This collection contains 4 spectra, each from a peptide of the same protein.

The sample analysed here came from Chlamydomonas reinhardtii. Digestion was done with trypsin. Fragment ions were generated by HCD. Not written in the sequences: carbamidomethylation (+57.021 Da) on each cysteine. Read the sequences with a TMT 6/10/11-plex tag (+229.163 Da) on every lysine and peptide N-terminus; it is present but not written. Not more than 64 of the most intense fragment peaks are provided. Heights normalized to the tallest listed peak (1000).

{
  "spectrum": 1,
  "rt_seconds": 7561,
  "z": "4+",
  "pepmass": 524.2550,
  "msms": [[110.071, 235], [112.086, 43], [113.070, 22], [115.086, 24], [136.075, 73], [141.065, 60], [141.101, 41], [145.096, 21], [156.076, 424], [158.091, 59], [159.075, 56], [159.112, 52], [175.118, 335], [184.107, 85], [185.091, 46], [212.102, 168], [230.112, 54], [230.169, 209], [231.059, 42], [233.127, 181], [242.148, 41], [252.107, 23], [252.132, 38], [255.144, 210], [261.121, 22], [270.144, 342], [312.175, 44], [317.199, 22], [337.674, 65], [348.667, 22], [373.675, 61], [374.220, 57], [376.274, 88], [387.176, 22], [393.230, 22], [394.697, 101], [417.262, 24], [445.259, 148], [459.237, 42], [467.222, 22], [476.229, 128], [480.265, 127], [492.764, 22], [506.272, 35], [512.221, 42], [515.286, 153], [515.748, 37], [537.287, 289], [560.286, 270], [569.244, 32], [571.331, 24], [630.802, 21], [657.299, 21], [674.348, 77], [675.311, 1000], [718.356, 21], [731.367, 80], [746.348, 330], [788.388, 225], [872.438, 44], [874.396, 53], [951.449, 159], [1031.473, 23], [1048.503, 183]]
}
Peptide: SGADDAAGTAPYGGHGPAHR, 99%
Assigned peaks: 110.07 (imm. H), 112.09 (imm. R-NH3), 136.08 (imm. Y), 141.07 (int GT-H2O), 158.09 (y1-NH3), 159.08 (int GT), 175.12 (y1), 212.10 (int AGT-H2O), 230.11 (int AGT), 230.17 (cleaved tag), 231.06 (int DD), 233.13 (int PY-CO), 252.11 (int GGH), 252.13 (int TAP-H2O), 261.12 (int PY), 270.14 (int TAP), 312.18 (y2), 317.20 (b1), 337.67 (y6 2+), 374.22 (b2), 394.70 (y8 2+), 417.26 (a3), 445.26 (b3), 476.23 (y9 2+), 480.27 (y4), 512.22 (int PYGGH), 537.29 (y5), 560.29 (b4), 569.24 (int PYGGHG), 657.30 (b5-H2O), 674.35 (y6), 675.31 (b5), 718.36 (a6), 731.37 (y7), 746.35 (b6), 788.39 (y8), 951.45 (y9), 1031.47 (y10-NH3), 1048.50 (y10)

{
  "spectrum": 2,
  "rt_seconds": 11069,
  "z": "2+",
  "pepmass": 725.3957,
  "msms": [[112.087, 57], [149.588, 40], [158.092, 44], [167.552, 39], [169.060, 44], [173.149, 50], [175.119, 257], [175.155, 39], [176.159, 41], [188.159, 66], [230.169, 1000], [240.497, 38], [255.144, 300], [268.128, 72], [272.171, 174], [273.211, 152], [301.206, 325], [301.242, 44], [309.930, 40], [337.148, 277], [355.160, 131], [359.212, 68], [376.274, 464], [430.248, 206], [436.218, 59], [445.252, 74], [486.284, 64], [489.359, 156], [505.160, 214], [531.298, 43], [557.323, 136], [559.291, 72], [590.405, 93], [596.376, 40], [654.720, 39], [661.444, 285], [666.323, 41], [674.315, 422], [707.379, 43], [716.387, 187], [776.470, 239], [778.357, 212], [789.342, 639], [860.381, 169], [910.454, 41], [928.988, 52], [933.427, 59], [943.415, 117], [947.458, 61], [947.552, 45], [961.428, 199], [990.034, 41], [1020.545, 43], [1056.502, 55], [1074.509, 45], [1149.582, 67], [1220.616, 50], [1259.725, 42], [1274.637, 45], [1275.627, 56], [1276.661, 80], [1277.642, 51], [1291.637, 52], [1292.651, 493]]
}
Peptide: AEEDDATLK, 99%
Assigned peaks: 230.17 (cleaved tag), 273.21 (a1), 301.21 (b1), 376.27 (y1), 430.25 (b2), 489.36 (y2), 531.30 (a3), 559.29 (b3), 590.41 (y3), 661.44 (y4), 674.32 (b4), 716.39 (p-H2O 2+), 776.47 (y5), 789.34 (b5), 860.38 (b6), 933.43 (a7), 943.42 (b7-H2O), 961.43 (b7), 1020.55 (y7), 1056.50 (b8-H2O), 1074.51 (b8), 1149.58 (y8)

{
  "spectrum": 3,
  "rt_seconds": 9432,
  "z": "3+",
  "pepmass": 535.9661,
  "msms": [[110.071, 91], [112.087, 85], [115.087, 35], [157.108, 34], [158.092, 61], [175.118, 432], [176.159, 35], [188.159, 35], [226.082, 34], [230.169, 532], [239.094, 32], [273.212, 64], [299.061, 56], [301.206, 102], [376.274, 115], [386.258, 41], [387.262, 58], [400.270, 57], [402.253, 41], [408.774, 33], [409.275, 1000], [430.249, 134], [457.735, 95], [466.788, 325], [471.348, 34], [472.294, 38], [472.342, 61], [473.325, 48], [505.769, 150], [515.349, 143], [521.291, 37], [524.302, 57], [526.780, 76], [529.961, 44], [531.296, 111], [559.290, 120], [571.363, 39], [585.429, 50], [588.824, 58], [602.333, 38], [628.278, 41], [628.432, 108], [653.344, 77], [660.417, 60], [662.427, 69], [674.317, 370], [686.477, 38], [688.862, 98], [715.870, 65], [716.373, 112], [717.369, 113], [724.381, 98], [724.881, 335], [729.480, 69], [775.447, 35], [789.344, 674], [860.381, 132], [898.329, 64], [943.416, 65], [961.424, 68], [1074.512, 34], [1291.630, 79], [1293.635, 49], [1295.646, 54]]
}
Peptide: AEEDDATLKR, 99%
Assigned peaks: 112.09 (imm. R-NH3), 157.11 (y1-H2O), 158.09 (y1-NH3), 175.12 (y1), 230.17 (cleaved tag), 273.21 (a1), 301.21 (b1), 400.27 (y5-H2O 2+), 402.25 (a2), 409.28 (y5 2+), 430.25 (b2), 466.79 (y6 2+), 471.35 (int LK), 515.35 (y2-NH3), 524.30 (y7 2+), 529.96 (p-H2O 3+), 531.30 (a3), 559.29 (b3), 588.82 (y8 2+), 628.43 (y3-NH3), 653.34 (y9 2+), 674.32 (b4), 729.48 (y4-NH3), 789.34 (b5), 860.38 (b6), 943.42 (b7-H2O), 961.42 (b7), 1074.51 (b8)

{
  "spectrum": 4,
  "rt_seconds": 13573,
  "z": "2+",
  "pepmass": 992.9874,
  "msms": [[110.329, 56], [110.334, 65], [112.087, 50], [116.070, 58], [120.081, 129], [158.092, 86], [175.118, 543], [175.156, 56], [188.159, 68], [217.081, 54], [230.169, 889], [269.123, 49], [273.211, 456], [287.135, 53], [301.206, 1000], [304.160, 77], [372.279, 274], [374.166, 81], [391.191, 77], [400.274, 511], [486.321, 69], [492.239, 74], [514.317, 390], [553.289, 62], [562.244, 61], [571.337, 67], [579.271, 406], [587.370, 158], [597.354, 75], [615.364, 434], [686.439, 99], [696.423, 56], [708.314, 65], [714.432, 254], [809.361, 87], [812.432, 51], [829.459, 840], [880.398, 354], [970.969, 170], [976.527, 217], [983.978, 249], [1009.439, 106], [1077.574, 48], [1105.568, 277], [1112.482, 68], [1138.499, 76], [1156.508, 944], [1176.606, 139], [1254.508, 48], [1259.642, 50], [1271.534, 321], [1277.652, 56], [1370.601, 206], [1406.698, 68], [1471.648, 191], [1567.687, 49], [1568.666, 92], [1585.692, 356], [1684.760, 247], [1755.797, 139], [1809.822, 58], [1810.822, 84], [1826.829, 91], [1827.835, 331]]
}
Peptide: AVNTVDFEATESTSER, 99%
Assigned peaks: 112.09 (imm. R-NH3), 120.08 (imm. F), 158.09 (y1-NH3), 175.12 (y1), 217.08 (int ES), 230.17 (cleaved tag), 273.21 (a1), 287.14 (y2-NH3), 301.21 (b1), 304.16 (y2), 372.28 (a2), 374.17 (y3-NH3), 391.19 (y3), 400.27 (b2), 486.32 (a3), 492.24 (y4), 514.32 (b3), 562.24 (y5-NH3), 579.27 (y5), 587.37 (a4), 597.35 (b4-H2O), 615.36 (b4), 686.44 (a5), 696.42 (b5-H2O), 708.31 (y6), 714.43 (b5), 809.36 (y7), 812.43 (b6-NH3), 829.46 (b6), 880.40 (y8), 976.53 (b7), 983.98 (p-H2O 2+), 1009.44 (y9), 1077.57 (a8), 1105.57 (b8), 1138.50 (y10-H2O), 1156.51 (y10), 1176.61 (b9), 1254.51 (y11-NH3), 1259.64 (b10-H2O), 1271.53 (y11), 1277.65 (b10), 1370.60 (y12), 1406.70 (b11), 1471.65 (y13), 1567.69 (y14-H2O), 1568.67 (y14-NH3), 1585.69 (y14), 1684.76 (y15)

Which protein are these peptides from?
EF-hand domain-containing protein (CHLRE_16g652400v5, A0A2K3CSY2).